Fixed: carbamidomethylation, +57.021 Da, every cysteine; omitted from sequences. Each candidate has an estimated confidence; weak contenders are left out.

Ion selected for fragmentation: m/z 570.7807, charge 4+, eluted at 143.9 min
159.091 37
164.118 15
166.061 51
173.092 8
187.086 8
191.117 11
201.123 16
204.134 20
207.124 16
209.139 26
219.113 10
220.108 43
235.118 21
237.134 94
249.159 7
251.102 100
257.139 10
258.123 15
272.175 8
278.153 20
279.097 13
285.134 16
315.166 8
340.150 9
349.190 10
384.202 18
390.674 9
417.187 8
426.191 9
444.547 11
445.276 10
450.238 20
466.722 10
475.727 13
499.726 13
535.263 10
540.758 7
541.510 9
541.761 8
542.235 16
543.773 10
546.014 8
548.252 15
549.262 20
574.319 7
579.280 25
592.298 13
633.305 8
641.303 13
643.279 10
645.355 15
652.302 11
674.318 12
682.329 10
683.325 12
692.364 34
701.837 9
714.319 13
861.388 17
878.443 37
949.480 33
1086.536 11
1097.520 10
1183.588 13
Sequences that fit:
* VHFAGEHTAFPHAWIETAMK, probability 99%
PTMs: none
Monoisotopic mass: 2279.0946 Da
Precursor error: -0.4 ppm
Bonds covered: 14 of 19
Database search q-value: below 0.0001
Protein: Amine oxidase (LOC115589981, A0A671U7Z9)
Location: 495-514
Residues the ladder does not order: A4-E6, H7-A9, M19-K20
Fragment matches: y2 (278.153), y3 (349.190), y4 (450.238), y5 (579.280), y6 (692.364), y7 (878.443), y8 (949.480), y9 (1086.536), y9++ (543.773), y10 (1183.588), y10++ (592.298), y19++++ (546.014), b2 (237.134), b3 (384.202), b6 (641.303), b9++ (475.727), b10 (1097.520), b10++ (549.262), b12+++ (444.547), b13++ (701.837), y9-NH3++ (535.263), b9-H2O++ (466.722), a2 (209.139), internal TA (173.092), internal FA-CO (191.117), internal PH-CO (207.124), internal FA (219.113), internal PH (235.118), internal HF-CO (257.139), internal AW (258.123), internal HF (285.134), Imm-W (159.091)

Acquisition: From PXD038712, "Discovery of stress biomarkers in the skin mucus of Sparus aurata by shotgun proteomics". Organism(s): Sparus aurata. Sample details: material: skin mucus; treatment: repeated net-handling. For digestion, trypsin was used. The measurements were made on Q Exactive.